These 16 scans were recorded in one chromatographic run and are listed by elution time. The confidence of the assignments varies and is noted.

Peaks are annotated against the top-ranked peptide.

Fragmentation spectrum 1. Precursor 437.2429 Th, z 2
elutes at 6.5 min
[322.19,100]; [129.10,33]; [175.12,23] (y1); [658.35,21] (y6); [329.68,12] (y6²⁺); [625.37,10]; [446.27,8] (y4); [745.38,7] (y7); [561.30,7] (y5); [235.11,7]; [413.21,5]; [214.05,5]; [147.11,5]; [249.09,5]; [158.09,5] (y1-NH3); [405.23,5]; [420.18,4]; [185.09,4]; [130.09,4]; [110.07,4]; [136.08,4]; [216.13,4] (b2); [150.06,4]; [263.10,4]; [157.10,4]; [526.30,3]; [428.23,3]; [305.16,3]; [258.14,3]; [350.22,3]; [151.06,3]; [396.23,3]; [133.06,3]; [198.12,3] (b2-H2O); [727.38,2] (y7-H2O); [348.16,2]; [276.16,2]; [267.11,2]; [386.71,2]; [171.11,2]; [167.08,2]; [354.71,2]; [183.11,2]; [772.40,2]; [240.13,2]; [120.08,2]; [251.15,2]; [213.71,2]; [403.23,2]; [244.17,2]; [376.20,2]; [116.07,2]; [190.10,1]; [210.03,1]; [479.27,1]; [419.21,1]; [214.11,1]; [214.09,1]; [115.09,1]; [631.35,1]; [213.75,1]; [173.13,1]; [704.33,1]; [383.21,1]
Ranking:
* KSPDAISR, high, 90%
Modifications: none
Protein: Protein HID1 isoform X1 (hid1a, A0AC58J458)
Measured neutral mass: 872.471 Da

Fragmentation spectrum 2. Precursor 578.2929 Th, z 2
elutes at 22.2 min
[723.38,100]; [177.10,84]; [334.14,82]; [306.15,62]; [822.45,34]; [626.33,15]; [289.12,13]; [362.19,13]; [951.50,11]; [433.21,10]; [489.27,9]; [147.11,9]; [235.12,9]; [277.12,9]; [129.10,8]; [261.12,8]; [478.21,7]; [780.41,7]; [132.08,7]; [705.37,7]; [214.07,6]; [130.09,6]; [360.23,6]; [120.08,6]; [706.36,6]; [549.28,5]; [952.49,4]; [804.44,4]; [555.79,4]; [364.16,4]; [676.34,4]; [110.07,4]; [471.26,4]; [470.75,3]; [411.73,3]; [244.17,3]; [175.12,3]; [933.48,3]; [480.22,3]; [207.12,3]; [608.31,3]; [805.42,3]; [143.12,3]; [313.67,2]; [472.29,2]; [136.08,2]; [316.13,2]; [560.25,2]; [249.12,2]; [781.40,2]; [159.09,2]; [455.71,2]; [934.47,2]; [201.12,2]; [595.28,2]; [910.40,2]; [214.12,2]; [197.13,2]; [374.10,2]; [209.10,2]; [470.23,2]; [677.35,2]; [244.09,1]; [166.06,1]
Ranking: no reliable match
Measured neutral mass: 1154.571 Da

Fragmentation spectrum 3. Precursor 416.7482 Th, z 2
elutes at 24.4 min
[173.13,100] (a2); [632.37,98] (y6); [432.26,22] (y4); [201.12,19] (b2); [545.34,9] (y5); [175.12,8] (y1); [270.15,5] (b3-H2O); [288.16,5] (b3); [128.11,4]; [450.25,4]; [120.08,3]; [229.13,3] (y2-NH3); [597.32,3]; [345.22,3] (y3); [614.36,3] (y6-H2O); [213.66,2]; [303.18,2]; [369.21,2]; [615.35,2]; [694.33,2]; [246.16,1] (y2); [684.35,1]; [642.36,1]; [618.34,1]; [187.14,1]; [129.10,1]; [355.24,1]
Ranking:
* SISISVAR, high, 95%
Modifications: none
Protein: Keratin, type II cytoskeletal 1 (KRT1, P04264)
Measured neutral mass: 831.482 Da

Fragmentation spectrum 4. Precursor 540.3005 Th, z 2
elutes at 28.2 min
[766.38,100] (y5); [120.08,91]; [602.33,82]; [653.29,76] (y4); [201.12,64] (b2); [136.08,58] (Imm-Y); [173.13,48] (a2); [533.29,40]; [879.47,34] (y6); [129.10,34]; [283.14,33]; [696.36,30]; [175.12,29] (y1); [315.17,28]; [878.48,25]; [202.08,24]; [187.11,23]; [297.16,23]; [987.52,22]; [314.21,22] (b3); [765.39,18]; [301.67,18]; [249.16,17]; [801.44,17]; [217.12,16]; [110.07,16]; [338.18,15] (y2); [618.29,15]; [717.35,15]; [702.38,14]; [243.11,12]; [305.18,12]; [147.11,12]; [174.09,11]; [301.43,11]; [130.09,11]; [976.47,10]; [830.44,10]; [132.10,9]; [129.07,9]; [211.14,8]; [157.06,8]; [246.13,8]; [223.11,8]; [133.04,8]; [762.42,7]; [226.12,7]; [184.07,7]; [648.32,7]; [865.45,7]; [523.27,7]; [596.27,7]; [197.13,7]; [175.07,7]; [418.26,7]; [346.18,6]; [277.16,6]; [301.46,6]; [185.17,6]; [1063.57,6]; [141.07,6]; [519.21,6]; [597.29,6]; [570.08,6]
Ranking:
* TVLLEWYR, low, 50%
* something else, low, 50%
Measured neutral mass: 1078.586 Da

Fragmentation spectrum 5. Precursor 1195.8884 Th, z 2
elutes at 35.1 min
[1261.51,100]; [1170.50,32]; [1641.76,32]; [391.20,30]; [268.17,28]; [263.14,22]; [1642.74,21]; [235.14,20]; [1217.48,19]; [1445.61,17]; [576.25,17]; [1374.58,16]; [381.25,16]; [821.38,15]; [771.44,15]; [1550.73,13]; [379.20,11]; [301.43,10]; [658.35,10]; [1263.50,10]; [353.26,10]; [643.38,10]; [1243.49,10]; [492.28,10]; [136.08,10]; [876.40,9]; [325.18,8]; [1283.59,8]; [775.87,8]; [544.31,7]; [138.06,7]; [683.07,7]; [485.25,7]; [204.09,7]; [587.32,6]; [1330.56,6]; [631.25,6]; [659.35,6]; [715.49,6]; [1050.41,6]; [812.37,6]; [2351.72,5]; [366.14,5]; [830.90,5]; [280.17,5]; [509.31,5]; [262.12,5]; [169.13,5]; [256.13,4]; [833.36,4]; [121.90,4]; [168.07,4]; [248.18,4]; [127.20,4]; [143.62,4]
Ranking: not identified
Measured neutral mass: 2389.762 Da

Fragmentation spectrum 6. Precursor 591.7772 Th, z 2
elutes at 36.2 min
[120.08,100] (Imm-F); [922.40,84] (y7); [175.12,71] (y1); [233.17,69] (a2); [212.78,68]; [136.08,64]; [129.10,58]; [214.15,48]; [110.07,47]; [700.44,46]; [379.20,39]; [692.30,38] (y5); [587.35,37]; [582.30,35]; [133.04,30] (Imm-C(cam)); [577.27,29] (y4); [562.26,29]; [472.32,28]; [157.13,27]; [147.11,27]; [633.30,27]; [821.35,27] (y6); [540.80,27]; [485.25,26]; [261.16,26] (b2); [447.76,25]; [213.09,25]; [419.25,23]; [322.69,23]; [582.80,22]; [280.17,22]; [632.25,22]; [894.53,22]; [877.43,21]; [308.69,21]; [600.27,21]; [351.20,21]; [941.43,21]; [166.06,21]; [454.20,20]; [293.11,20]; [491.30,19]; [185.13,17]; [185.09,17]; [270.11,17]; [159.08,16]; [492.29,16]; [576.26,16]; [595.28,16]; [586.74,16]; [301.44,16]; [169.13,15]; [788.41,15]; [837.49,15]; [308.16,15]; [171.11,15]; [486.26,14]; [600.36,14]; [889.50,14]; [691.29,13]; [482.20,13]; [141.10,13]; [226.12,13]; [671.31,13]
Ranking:
* FLTEDEC[Carbamidomethyl]LR, high, 85%
* something else, very low, 15%
Modifications: carbamidomethylation on C7
Protein: Collagen alpha-6(VI) chain isoform X1 (LOC100535278, A0AC58H351)
Measured neutral mass: 1181.540 Da
Further peaks fit a co-eluting peptide: TGEGHLDALLR (2+), giving b2 159.08, y4 472.32, b5 482.20, y5 587.35, b6 595.28, y7 837.49

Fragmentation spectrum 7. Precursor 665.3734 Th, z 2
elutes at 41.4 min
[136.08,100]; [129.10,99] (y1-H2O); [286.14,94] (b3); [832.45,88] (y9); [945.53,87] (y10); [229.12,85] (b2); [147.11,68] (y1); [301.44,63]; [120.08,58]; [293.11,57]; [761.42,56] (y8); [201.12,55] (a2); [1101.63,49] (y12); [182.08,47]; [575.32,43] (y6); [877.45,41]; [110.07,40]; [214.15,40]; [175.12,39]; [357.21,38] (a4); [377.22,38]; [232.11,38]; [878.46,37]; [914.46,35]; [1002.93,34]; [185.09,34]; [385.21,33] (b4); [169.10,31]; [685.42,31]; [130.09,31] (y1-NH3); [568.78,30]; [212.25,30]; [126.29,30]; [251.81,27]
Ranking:
* VEGVLASVSGANVK, very high, 99%
Modifications: none
Protein: Protein strawberry notch homolog 1 (sbno1, A0A8M1NXK4)
Measured neutral mass: 1328.732 Da

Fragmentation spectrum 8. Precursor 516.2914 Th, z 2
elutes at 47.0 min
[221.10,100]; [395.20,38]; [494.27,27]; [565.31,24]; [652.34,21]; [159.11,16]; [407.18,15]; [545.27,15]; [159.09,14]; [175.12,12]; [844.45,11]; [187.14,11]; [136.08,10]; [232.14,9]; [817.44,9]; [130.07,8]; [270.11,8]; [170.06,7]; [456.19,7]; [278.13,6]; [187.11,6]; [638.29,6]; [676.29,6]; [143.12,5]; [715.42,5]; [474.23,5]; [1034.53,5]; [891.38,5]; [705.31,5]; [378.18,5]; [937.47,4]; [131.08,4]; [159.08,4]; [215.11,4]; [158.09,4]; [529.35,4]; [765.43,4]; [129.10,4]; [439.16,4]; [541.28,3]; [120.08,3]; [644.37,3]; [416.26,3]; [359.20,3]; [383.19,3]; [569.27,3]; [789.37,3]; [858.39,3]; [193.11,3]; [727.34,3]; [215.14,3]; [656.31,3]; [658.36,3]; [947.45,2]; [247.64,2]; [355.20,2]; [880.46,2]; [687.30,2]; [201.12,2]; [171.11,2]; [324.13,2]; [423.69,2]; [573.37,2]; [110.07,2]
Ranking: unassigned
Measured neutral mass: 1030.568 Da

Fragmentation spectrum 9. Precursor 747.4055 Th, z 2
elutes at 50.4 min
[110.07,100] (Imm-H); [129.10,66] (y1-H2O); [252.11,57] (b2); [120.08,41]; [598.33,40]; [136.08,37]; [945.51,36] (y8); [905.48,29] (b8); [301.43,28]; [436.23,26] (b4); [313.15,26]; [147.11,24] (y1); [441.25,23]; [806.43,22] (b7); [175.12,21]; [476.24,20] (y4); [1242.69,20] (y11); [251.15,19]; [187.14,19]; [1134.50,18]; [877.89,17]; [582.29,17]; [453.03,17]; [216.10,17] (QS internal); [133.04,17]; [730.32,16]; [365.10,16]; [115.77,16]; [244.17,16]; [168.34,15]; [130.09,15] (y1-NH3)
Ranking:
* HNALIQEVINQSK, high, 90%
Modifications: none
Protein: Cullin-2 (cul2, A0A8M9P612)
Measured neutral mass: 1492.796 Da

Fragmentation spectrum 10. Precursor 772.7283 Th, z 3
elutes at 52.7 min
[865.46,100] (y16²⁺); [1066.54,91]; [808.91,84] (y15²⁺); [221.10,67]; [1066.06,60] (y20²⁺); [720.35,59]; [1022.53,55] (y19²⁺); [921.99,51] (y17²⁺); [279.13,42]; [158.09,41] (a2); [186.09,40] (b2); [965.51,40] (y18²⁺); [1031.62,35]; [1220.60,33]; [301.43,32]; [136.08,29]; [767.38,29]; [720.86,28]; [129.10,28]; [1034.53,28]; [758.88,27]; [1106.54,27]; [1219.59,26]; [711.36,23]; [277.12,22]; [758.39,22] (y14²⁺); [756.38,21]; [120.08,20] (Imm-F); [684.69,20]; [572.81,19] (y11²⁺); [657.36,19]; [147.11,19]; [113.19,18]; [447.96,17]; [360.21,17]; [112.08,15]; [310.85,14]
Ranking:
* NASNSLITSHFRPSGDSSIIGR, high, 90%
Modifications: none
Protein: Triacylglycerol hydrolase DDHD2 (ddhd2, A0AC58GLX6)
Measured neutral mass: 2315.163 Da

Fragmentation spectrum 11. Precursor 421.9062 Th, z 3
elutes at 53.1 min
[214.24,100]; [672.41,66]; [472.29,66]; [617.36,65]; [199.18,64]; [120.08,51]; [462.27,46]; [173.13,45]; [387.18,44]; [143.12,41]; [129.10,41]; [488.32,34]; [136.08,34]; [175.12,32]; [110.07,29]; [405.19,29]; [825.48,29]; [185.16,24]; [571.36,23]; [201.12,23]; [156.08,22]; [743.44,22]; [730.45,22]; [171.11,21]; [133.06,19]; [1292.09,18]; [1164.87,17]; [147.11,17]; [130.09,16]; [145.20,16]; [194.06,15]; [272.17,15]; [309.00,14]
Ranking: not identified
Measured neutral mass: 1262.697 Da

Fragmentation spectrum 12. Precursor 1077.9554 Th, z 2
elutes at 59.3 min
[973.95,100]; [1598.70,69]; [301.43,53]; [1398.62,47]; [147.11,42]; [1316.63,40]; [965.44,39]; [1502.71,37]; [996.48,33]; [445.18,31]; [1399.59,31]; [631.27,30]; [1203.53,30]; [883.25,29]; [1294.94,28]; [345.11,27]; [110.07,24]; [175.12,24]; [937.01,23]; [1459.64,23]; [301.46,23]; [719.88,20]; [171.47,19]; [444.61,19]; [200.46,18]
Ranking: unidentified
Measured neutral mass: 2153.896 Da

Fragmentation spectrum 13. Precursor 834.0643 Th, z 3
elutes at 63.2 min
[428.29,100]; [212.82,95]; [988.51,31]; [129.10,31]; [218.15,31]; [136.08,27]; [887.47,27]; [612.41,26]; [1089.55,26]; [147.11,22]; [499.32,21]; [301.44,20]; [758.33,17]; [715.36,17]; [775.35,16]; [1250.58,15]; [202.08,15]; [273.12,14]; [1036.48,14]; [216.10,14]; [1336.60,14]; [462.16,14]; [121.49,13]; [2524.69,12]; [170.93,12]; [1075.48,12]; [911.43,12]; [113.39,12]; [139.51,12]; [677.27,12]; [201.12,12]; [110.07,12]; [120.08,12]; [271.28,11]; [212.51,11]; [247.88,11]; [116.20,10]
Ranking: no peptide assigned
Measured neutral mass: 2499.171 Da

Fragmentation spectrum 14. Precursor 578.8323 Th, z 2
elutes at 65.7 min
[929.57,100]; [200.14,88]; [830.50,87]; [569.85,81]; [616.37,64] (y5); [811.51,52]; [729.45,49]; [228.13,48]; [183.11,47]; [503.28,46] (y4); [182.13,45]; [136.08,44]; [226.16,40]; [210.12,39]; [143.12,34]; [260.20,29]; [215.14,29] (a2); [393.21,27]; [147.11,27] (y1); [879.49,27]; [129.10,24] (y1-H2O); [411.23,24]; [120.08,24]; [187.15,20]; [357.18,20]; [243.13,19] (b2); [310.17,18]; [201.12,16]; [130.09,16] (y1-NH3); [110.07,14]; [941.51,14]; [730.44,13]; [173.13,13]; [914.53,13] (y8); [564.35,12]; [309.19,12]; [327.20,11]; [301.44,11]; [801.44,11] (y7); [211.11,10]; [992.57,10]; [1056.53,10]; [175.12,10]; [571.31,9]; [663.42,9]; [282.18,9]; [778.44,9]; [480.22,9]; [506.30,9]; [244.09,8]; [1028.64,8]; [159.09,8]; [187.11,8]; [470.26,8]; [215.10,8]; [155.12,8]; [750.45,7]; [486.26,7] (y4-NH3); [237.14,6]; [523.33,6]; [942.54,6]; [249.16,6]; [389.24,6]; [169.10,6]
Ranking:
* LEIANILQDK, moderate, 80%
* something else, very low, 20%
Measured neutral mass: 1155.650 Da
Further peaks fit a co-eluting peptide: VDYDVYLLR (2+), giving y1 175.12, b2 215.10, y4 564.35, y5 663.42, y6 778.44, y7 941.51

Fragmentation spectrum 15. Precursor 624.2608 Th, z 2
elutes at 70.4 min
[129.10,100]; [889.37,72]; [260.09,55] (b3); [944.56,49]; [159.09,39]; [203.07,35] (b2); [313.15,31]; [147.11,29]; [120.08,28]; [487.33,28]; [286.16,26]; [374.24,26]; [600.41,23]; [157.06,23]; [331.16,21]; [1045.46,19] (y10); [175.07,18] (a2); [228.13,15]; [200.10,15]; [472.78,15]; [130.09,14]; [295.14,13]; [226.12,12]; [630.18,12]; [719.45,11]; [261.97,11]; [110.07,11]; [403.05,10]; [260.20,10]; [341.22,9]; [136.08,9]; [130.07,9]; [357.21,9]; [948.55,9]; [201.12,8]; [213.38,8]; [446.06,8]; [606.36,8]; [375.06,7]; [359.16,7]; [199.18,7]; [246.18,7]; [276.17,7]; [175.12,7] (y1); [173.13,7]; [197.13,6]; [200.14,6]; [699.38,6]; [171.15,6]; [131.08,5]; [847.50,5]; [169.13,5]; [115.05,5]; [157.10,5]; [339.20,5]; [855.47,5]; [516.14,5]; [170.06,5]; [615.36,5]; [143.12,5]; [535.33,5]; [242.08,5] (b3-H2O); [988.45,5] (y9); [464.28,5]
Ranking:
* SDGETPDQGEGR, very low, 35%
* something else, moderate, 65%
Measured neutral mass: 1246.507 Da

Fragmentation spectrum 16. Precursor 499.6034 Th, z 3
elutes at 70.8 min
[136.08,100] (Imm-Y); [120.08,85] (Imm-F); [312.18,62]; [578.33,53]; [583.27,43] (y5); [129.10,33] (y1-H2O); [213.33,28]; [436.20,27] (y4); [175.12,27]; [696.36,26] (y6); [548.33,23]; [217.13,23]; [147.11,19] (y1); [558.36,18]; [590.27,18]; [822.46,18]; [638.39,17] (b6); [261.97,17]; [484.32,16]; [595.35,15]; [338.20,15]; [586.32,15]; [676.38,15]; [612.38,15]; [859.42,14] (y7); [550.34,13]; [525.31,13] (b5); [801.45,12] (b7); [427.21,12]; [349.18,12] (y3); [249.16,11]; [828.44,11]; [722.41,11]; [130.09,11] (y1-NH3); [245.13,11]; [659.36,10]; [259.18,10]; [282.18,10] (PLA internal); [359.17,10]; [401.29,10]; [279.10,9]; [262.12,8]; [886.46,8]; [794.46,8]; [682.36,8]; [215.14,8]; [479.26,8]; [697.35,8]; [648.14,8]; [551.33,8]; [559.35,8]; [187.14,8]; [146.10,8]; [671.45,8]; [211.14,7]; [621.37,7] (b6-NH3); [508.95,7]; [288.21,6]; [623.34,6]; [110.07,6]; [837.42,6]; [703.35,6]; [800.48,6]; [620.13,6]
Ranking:
* DKPLALYIFSSDK, high, 95%
Modifications: none
Protein: Aldehyde dehydrogenase family 3 member A2b isoform X1 (aldh3a2b, A0AC58I8M7)
Measured neutral mass: 1495.788 Da

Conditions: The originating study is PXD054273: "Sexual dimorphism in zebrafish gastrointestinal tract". The specimen is from Danio rerio. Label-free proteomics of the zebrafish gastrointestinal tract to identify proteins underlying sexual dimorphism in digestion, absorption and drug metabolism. GI tract homogenized in 1% SDS with sonication; proteins run ~2 cm into 12% SDS-PAGE, in-gel reduction, alkylation and trypsin digestion; peptides extracted with formic acid/acetonitrile; label-free LC-MS/MS on Q Exactive HF. Experimental condition: material: gastrointestinal tract. Protease for the digest: trypsin. Fragmentation by HCD; spectra measured on Q Exactive HF.